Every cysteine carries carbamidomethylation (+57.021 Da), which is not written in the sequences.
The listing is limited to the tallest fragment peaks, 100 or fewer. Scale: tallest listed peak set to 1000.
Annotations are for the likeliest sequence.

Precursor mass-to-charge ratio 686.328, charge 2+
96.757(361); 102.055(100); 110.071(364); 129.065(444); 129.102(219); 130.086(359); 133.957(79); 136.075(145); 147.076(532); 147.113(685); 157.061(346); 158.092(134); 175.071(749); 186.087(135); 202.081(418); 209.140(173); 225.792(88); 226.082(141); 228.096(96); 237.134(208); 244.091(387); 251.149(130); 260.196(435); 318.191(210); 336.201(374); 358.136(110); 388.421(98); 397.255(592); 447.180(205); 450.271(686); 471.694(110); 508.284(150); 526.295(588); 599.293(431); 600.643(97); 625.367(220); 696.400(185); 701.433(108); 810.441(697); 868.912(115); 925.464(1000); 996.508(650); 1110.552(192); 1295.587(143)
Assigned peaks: {"925.464": "y8", "175.071": "b2", "810.441": "y7", "147.113": "y1", "996.508": "y9", "397.255": "y3", "526.295": "y4", "147.076": "a2", "260.196": "y2", "599.293": "y11++", "202.081": "int SN", "244.091": "b3-H2O", "110.071": "imm. H", "130.086": "y1-NH3", "157.061": "b2-H2O", "625.367": "y5", "129.102": "y1-H2O", "447.180": "b5", "1110.552": "y10", "696.400": "y6", "508.284": "y4-H2O", "186.087": "int NA", "158.092": "int NA-CO", "251.149": "int HI", "358.136": "b4-H2O", "102.055": "imm. E"}
Proposed sequence: SSSNADNAVEHIK (0.99)
Molecular formula: C55H90N18O23
Share of listed intensity explained: 73%
Bond coverage: 11 of 12
Protein match: Glutamyl-tRNA synthetase (TRIADDRAFT_54976, B3RQG2)
Residues: 1216-1228
Precursor neutral mass: 1370.641 Da

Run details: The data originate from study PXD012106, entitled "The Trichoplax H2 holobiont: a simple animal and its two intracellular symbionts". The material is from Trichoplax sp. H2. Sample conditions: material: whole animals. Digest: trypsin. How were the spectra acquired? On Q Exactive, using HCD.